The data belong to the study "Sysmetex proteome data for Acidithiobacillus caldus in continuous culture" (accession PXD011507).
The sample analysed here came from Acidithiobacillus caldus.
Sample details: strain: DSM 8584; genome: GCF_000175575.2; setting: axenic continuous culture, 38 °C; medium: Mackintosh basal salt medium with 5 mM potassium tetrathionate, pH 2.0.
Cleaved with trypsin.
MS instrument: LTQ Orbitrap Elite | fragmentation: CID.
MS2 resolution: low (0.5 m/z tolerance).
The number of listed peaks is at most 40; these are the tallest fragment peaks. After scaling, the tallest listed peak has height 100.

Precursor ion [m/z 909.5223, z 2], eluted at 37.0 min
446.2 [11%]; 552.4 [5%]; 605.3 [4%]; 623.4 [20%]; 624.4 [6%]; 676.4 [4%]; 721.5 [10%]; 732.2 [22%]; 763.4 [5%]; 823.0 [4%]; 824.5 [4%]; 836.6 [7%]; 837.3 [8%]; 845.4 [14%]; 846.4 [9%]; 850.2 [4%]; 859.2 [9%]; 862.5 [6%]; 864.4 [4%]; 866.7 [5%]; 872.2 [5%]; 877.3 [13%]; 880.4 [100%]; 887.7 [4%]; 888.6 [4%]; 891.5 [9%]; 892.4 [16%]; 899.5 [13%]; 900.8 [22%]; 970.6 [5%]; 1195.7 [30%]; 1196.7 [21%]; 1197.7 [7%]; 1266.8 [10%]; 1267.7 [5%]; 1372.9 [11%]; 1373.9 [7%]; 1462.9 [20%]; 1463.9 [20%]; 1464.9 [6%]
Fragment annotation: y4 at 446.2 | y8 at 899.5 | y9 at 970.6 | y11 at 1195.7 | y12 at 1266.8 | y14 at 1462.9 | y14++ at 732.2 | y16++ at 824.5 | b6 at 552.4 | b7 at 623.4 | b14 at 1372.9 | b17++ at 836.6 | b7-H2O at 605.3 | precursor-H2O++ at 900.8 | b7 isotope at 624.4 | y11 isotope at 1196.7 | y12 isotope at 1267.7 | b14 isotope at 1373.9 | y14 isotope at 1463.9
Possible sequences:
1. LGGKPVAPKAPLNEPMAK 90%
Molecular formula: C82H140N22O22S
Theoretical neutral mass: 1817.0233 Da
Error: +3.7 ppm
Bonds covered: 8 of 17
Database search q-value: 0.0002
Source protein: Ferritin (BAE27_14090, A0A1E7YYQ1)
Measured neutral mass: 1817.030 Da